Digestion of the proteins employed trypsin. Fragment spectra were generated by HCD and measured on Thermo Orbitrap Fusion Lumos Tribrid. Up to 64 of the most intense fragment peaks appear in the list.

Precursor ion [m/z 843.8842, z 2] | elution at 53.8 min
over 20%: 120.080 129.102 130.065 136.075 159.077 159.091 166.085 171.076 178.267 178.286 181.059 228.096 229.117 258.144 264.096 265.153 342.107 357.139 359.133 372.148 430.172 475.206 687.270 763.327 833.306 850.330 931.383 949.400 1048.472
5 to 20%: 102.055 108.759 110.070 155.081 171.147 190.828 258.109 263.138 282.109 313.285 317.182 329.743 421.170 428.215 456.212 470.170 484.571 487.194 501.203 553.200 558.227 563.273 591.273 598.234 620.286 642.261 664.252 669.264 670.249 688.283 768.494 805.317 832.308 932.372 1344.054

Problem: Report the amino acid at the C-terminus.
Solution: Phenylalanine, symbol F.

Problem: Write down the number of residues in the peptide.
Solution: The peptide is 16 residues long.

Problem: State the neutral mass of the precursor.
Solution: Neutral mass = 2 × (m/z − 1.00728) = 1685.754 Da.

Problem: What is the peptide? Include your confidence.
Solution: WGDAGAEYVVESTGVF
Certainty: firm, 99%
Other candidates: none found

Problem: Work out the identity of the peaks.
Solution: Imm-E at 102.055, Imm-F at 120.080, Imm-Y at 136.075, int TG at 159.077, Imm-W at 159.091, y1+ at 166.085, int VE at 229.117, int GAE at 258.109, int TGV at 258.144, int YV at 263.138, y2+ at 265.153, b3+ at 359.133, int GAEY at 421.170, b4+ at 430.172, b5+ at 487.194, b6+ at 558.227, b7-H2O+ at 669.264, b7+ at 687.270, b8+ at 850.330, b9-H2O+ at 931.383, b9+ at 949.400, b10+ at 1048.472

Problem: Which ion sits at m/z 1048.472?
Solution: It is b10+ at m/z 1048.472: the first 10 residues (WGDAGAEYVV), charge 1+.

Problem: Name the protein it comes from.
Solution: Glyceraldehyde-3-phosphate dehydrogenase (GAPDH, P04406), residues 87 to 102.

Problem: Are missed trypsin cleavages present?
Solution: No missed cleavages.